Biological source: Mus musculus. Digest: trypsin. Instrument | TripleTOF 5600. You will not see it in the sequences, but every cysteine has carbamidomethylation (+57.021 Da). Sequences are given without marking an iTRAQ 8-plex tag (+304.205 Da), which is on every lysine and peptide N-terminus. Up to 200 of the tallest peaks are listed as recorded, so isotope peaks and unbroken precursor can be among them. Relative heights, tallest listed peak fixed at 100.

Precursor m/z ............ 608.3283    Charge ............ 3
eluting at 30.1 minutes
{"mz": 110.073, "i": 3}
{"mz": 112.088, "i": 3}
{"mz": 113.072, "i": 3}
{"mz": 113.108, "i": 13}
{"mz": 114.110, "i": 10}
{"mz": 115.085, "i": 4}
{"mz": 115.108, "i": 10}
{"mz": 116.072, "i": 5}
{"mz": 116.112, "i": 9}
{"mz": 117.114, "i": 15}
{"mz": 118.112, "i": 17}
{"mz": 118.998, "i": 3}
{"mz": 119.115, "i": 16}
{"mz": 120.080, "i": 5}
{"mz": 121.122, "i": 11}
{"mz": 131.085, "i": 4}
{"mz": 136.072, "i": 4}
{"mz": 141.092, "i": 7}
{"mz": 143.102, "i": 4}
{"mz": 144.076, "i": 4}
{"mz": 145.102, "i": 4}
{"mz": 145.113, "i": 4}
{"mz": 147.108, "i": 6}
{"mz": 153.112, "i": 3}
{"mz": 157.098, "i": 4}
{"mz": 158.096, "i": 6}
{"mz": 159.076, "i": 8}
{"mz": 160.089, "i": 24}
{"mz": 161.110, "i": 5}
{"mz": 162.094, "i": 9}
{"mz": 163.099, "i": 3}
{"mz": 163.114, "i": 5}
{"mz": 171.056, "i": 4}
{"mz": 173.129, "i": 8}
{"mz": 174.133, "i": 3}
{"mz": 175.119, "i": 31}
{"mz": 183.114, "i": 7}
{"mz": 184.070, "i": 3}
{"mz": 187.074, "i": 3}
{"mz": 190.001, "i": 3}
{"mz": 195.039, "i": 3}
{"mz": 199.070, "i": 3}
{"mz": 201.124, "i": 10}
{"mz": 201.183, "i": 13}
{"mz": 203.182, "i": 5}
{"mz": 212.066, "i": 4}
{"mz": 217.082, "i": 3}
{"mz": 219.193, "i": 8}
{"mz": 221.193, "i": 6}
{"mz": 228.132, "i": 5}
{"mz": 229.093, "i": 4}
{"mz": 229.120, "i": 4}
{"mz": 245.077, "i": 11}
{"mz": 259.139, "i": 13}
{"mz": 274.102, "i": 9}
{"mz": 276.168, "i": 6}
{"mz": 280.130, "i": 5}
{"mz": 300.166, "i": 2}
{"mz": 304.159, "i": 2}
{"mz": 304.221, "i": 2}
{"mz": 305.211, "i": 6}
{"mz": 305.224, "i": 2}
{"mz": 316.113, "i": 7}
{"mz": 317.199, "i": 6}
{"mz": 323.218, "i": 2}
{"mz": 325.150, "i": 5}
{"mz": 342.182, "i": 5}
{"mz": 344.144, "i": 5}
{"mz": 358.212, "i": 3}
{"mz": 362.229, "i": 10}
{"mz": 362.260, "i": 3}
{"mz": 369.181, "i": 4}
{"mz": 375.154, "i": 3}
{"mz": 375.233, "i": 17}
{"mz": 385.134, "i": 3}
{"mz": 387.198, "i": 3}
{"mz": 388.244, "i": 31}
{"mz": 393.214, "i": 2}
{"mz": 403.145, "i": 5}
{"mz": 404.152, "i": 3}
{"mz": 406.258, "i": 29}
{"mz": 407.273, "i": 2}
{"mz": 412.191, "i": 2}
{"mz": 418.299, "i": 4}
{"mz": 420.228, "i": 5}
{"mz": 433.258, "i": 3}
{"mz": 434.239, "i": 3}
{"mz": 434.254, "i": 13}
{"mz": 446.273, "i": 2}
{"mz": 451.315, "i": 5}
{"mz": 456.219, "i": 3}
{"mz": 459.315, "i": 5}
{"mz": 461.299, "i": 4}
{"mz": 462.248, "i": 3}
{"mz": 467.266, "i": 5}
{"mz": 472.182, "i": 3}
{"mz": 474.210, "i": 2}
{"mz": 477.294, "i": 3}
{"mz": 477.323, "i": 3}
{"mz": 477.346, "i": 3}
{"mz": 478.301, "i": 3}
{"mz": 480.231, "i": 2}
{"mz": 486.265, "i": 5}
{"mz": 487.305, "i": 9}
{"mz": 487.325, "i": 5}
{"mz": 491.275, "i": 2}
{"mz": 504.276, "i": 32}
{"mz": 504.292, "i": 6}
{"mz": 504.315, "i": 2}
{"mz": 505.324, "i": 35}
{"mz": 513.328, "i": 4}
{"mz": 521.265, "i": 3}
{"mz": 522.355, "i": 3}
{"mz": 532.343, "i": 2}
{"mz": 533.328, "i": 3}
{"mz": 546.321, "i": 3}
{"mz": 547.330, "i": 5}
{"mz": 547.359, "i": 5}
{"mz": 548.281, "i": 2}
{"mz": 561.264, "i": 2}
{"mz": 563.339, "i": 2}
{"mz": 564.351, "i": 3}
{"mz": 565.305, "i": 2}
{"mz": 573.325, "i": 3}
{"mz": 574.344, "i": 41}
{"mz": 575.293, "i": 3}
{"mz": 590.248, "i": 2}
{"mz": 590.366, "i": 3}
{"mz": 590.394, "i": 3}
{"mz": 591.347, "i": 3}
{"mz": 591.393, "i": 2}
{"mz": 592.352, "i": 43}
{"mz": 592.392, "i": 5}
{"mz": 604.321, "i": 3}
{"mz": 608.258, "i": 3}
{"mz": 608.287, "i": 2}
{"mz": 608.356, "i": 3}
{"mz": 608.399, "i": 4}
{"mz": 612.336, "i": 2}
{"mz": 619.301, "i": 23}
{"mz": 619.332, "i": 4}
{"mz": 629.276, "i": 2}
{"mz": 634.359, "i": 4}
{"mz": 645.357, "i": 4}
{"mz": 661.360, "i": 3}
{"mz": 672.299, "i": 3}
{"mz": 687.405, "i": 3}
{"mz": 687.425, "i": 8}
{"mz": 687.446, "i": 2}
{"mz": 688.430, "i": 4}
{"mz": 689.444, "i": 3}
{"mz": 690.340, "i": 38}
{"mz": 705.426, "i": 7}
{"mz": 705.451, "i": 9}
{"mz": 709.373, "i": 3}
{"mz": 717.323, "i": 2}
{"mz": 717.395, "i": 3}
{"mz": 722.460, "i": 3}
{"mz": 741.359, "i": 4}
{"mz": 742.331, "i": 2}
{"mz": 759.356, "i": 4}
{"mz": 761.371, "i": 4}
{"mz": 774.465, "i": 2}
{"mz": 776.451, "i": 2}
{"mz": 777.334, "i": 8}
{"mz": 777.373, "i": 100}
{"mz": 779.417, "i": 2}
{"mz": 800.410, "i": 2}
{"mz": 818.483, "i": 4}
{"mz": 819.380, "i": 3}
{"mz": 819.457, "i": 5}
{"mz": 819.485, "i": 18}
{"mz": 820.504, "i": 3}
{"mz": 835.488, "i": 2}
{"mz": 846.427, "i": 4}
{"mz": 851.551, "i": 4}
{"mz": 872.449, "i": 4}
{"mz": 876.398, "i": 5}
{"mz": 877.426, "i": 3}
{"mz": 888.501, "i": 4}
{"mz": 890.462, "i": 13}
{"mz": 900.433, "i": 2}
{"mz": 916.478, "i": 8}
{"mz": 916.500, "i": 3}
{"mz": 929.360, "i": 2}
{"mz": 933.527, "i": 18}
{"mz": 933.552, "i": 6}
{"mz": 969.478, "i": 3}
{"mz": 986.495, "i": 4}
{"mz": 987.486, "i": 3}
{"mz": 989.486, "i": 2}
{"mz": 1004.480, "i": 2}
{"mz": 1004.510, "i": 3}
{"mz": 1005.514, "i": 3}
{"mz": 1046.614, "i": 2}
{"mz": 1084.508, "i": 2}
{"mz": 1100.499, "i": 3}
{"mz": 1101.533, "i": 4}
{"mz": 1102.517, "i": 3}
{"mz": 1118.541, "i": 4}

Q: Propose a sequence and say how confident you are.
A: TVSLNNLSADEVTR
How sure: confident
Also possible: none

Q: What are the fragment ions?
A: 777.373 y7, 592.352 b3, 574.344 b3-18, 690.340 y6, 505.324 b2, 504.276 y4, 175.119 y1, 406.258 b1, 619.301 y5, 933.527 b6, 819.485 b5, 375.233 y3, 118.112 reporter ion, 119.115 reporter ion, 117.114 reporter ion, 259.139 y2-17, 890.462 y8, 113.108 reporter ion, 121.122 reporter ion, 245.077 internal-DE, 115.108 reporter ion, 114.110 reporter ion, 201.124 internal-SL, 274.102 internal-SAD, 116.112 reporter ion, 705.451 b4, 173.129 internal-SL-28, 687.425 b4-18, 159.076 internal-SA, 183.114 internal-SL-18, 316.113 internal-ADE, 276.168 y2, 305.211 cleaved tag, 486.265 y4-18, 403.145 internal-SADE, 487.325 b2-18, 344.144 internal-DEV, 228.132 internal-LN, 1118.541 y10, 229.093 internal-NN, 759.356 y7-18, 1101.533 y10-17, 872.449 y8-18, 688.430 b4-18 13C, 986.495 y9-18, 217.082 internal-DE-28, 358.212 y3-17, 112.088 Imm-R-17, 916.500 b6-17, 987.486 y9-17, 709.373 y13^2, 1004.510 y9, 1046.614 b7

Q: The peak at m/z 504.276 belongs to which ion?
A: At m/z 504.276: y4, corresponding to the last 4 residues (EVTR), charge 1+.

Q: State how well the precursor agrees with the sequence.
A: That is an error of -5.9 ppm, since the calculated m/z is 608.3319.

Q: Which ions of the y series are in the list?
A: y1, y2, y3, y4, y5, y6, y7, y8, y9, y10 and y13.

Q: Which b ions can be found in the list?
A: b1, b2, b3, b4, b5, b6 and b7.